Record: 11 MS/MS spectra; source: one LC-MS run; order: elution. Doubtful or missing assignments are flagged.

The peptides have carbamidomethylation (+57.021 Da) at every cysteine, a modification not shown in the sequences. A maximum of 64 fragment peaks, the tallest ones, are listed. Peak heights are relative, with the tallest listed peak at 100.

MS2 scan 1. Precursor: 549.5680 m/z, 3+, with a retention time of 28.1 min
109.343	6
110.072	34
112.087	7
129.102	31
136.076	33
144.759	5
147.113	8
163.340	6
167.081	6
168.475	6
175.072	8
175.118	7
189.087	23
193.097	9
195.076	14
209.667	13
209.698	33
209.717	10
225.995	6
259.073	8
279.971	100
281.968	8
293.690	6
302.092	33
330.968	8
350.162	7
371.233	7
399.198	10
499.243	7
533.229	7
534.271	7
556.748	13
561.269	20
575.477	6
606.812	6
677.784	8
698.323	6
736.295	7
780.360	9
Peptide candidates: {"QM(ox)QMDAEVHEEQR": "85%", "QMQM(ox)DAEVHEEQR": "10%"}
Localization is not certain.
Labelled peaks (first sequence): 110.072 [H immonium]; 112.087 [R-17 immonium]; 175.118 [y1]; 259.073 [b2-17]; 399.198 [y6^2]; 499.243 [y8^2]; 556.748 [y9^2]; 561.269 [y4]; 677.784 [y11-17^2]; 698.323 [y5]; 780.360 [y6-17]

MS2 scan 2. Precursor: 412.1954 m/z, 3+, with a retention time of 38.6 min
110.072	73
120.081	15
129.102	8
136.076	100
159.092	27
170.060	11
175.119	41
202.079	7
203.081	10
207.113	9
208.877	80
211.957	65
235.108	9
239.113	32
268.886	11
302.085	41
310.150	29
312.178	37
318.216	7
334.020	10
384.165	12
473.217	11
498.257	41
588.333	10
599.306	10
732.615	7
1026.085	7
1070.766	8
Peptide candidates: {"THAYYTWHR": "99%"}
Labelled peaks: 110.072 [H immonium]; 136.076 [Y immonium]; 159.092 [W immonium]; 175.119 [y1]; 207.113 [int AY-28]; 235.108 [int AY]; 239.113 [b2]; 310.150 [b3]; 312.178 [y2]; 473.217 [b4]; 498.257 [y3]; 599.306 [y4]

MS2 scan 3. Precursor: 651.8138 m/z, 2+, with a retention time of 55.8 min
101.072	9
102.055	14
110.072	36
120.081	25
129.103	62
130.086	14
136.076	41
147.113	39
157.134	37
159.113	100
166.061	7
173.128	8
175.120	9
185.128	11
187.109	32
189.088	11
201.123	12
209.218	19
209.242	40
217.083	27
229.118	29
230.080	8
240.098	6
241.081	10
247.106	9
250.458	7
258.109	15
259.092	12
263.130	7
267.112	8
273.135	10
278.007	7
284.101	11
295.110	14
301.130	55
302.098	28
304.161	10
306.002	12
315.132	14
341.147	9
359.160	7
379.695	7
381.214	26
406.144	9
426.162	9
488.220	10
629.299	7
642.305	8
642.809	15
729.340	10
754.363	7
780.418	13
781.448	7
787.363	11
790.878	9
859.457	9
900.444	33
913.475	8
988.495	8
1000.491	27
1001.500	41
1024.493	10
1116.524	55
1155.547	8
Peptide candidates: {"SVSEIDQYYAK": "99%"}
Labelled peaks: 101.072 [Q immonium]; 102.055 [E immonium]; 129.103 [y1-18]; 130.086 [y1-17]; 136.076 [Y immonium]; 147.113 [y1]; 159.113 [a2]; 187.109 [b2]; 201.123 [y2-17]; 381.214 [y3]; 642.809 [precursor-18^2]; 787.363 [y6]; 900.444 [y7]; 1116.524 [y9]

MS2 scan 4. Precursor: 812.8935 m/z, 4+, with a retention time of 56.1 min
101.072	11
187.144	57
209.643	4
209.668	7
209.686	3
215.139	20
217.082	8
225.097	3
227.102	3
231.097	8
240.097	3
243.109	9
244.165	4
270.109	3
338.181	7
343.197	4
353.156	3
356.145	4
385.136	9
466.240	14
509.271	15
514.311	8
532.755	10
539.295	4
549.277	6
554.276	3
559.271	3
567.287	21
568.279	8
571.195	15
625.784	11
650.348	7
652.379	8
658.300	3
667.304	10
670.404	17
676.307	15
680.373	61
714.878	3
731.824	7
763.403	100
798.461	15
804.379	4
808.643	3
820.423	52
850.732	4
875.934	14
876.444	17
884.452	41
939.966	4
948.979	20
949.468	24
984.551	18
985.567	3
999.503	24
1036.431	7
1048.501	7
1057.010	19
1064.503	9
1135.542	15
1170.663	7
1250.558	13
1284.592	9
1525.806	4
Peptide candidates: {"TLQSHIPGDDADTEQNPEESVSVQGVNRPK as its M+1 isotope": "90%"}
Labelled peaks: 101.072 [Q immonium]; 187.144 [a2]; 215.139 [b2]; 217.082 [int DT]; 225.097 [int SH]; 227.102 [int PE]; 231.097 [int TE]; 243.109 [int QN]; 244.165 [y2]; 270.109 [int PGD]; 338.181 [int SHI]; 343.197 [b3]; 353.156 [int QSH]; 356.145 [int PEE]; 385.136 [int PGDD]; 466.240 [b9-18^2]; 509.271 [y14^3]; 514.311 [y4]; 532.755 [b10^2]; 539.295 [a5]; 549.277 [b5-18]; 559.271 [b11-18^2]; 567.287 [b5]; 568.279 [b11^2]; 625.784 [b12^2]; 650.348 [y12^2]; 652.379 [a6]; 667.304 [b13-18^2]; 670.404 [y6]; 676.307 [b13^2]; 680.373 [b6]; 714.878 [y13^2]; 731.824 [b14-18^2]; 763.403 [y14^2]; 798.461 [y7]; 820.423 [y15^2]; 875.934 [y16-17^2]; 884.452 [y16^2]; 939.966 [y17-18^2]; 948.979 [y17^2]; 949.468 [b9]; 984.551 [y9]; 999.503 [y18^2]; 1048.501 [y19-17^2]; 1057.010 [y19^2]; 1064.503 [b10]; 1135.542 [b11]; 1170.663 [y11]; 1250.558 [b12]; 1284.592 [y24^2]; 1525.806 [y14]

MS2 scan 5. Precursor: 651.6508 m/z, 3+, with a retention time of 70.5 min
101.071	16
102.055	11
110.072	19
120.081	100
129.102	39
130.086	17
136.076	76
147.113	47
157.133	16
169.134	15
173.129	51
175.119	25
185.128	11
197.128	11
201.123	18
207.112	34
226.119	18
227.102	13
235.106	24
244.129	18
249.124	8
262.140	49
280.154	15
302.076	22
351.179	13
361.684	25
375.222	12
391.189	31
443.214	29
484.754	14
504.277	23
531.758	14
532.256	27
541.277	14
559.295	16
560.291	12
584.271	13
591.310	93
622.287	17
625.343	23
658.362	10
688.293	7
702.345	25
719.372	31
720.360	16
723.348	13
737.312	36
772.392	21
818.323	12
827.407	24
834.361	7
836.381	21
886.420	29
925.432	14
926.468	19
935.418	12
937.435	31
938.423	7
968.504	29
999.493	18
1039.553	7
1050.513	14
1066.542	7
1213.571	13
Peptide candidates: {"QTIPHYYLTVDTCVDK": "99%"}
Labelled peaks: 101.071 [a1]; 110.072 [H immonium]; 129.102 [y1-18]; 130.086 [y1-17]; 136.076 [Y immonium]; 147.113 [y1]; 244.129 [y2-18]; 262.140 [y2]; 280.154 [b5-18^2]; 361.684 [b6-18^2]; 443.214 [b7-18^2]; 622.287 [y5]; 723.348 [b6-17]; 737.312 [y6]; 836.381 [y7]; 937.435 [y8]; 999.493 [b8-17]; 1050.513 [y9]; 1213.571 [y10]

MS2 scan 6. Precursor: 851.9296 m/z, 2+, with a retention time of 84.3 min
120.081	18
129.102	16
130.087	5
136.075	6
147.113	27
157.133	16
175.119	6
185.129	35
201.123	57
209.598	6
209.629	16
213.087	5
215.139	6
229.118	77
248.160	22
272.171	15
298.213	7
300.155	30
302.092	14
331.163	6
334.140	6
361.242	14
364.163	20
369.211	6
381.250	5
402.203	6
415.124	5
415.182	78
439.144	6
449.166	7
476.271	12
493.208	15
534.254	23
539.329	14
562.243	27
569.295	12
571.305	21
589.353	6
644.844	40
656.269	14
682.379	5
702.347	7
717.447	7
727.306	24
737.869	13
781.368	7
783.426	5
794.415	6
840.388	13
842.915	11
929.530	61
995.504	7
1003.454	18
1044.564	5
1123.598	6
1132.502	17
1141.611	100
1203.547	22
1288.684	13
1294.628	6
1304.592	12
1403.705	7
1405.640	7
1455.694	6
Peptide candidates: {"DLADFPDPDKIDLTK": "99%"}
Labelled peaks: 120.081 [F immonium]; 129.102 [y1-18]; 130.087 [y1-17]; 147.113 [y1]; 201.123 [a2]; 213.087 [int PD]; 215.139 [int LT]; 229.118 [b2]; 248.160 [y2]; 300.155 [b3]; 334.140 [int ADF]; 361.242 [y3]; 415.182 [b4]; 476.271 [y4]; 534.254 [a5]; 562.243 [b5]; 569.295 [int PDKID]; 571.305 [y10^2]; 589.353 [y5]; 644.844 [y11^2]; 682.379 [int PDKIDL]; 702.347 [y12^2]; 717.447 [y6]; 737.869 [y13^2]; 794.415 [y14^2]; 842.915 [precursor-18^2]; 929.530 [y8]; 1044.564 [y9]; 1123.598 [y10-18]; 1141.611 [y10]; 1288.684 [y11]; 1403.705 [y12]; 1455.694 [b13]
Likely co-fragmented peptide: IALTTAEYLAYECGK [z=2] - 185.129 [b2]; 298.213 [b3]; 364.163 [y3]; 493.208 [y4]; 656.269 [y5]; 727.306 [y6]; 840.388 [y7]; 1003.454 [y8]; 1132.502 [y9]

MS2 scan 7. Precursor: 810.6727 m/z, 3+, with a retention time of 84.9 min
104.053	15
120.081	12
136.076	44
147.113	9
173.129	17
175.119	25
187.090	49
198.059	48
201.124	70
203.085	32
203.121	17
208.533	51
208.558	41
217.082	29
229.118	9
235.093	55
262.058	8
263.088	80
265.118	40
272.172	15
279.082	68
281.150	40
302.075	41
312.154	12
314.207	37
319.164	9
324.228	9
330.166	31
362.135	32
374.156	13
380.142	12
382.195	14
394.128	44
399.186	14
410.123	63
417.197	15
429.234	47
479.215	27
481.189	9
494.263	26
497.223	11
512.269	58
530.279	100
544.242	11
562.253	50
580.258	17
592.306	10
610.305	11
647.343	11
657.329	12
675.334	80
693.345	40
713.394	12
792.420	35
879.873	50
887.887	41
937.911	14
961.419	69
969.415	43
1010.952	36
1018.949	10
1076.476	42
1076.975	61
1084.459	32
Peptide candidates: {"MM(ox)MVYPVRPDSEDCSFYMR": "40%", "MMM(ox)VYPVRPDSEDCSFYMR": "25%", "M(ox)MMVYPVRPDSEDCSFYMR": "10%", "MMMVYPVRPDSEDCSFYM(ox)R": "10%"}
Localization is not certain.
Labelled peaks (first sequence): 104.053 [M immonium]; 120.081 [F immonium]; 136.076 [Y immonium]; 175.119 [y1]; 279.082 [b2]; 410.123 [b3]; 481.189 [y7-17^2]; 879.873 [y14^2]; 961.419 [y15^2]; 1010.952 [y16^2]; 1076.476 [y17^2]; 1076.975 [y17^2 isotope]

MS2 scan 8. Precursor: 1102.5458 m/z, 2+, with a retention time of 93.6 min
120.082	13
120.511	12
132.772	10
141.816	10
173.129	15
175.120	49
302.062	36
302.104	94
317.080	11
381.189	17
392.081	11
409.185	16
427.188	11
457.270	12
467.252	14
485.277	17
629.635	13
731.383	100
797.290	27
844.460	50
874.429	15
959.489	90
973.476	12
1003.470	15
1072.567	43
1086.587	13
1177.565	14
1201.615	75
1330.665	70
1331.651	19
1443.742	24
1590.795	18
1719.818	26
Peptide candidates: {"SIGNLEM(ox)LEELDISNNQIR": "99%"}
Labelled peaks: 173.129 [a2]; 175.120 [y1]; 485.277 [b5]; 731.383 [y6]; 844.460 [y7]; 874.429 [b8]; 959.489 [y8]; 1003.470 [b9]; 1072.567 [y9]; 1201.615 [y10]; 1330.665 [y11]; 1443.742 [y12]; 1590.795 [y13]; 1719.818 [y14]

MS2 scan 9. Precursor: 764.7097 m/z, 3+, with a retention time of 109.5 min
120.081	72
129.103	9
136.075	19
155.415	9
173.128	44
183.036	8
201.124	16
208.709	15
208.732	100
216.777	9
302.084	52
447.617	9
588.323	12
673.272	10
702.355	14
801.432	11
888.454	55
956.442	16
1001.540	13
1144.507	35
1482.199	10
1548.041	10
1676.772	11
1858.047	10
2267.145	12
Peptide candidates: {"IADAHSDFVMGFISVNPASWK": "90%"}
Labelled peaks: 120.081 [F immonium]; 129.103 [y1-18]; 702.355 [y6]; 801.432 [y7]; 888.454 [y8]; 956.442 [b9]; 1001.540 [y9]; 1144.507 [b11]

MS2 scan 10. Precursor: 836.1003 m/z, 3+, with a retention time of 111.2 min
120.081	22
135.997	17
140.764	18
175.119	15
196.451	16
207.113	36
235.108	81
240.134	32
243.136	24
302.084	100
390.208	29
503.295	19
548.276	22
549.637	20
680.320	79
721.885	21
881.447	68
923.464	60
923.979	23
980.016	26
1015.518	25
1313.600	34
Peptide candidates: {"SFIEALSLNLGRPLEADPTFCR": "90%"}
Labelled peaks: 120.081 [F immonium]; 175.119 [y1]; 207.113 [a2]; 235.108 [b2]; 243.136 [int IE]; 548.276 [b5]; 680.320 [y5]; 923.464 [y16^2]; 980.016 [y17^2]; 1015.518 [y18^2]

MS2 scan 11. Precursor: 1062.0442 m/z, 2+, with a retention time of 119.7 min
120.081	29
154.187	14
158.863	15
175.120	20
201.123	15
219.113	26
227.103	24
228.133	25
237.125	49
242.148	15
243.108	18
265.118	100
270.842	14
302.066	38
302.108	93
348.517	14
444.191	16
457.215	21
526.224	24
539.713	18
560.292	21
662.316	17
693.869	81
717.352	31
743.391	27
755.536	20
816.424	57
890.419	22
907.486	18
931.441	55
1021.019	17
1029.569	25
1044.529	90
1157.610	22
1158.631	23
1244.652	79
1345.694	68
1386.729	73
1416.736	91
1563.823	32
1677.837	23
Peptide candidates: {"FAVQNFATSLLDVADNLER": "99%"}
Labelled peaks: 120.081 [F immonium]; 175.120 [y1]; 201.123 [int SL]; 219.113 [b2]; 228.133 [int VQ]; 243.108 [int QN]; 560.292 [b5]; 717.352 [y6]; 816.424 [y7]; 931.441 [y8]; 1044.529 [y9]; 1157.610 [y10]; 1244.652 [y11]; 1345.694 [y12]; 1416.736 [y13]; 1563.823 [y14]; 1677.837 [y15]

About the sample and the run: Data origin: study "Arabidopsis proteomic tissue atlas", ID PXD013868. Sample origin: Arabidopsis thaliana. The sample: strain: Columbia-0; genotype: wild type. The proteins underwent trypsin digestion. Peptides were fragmented with HCD and the spectra were recorded on Q Exactive HF.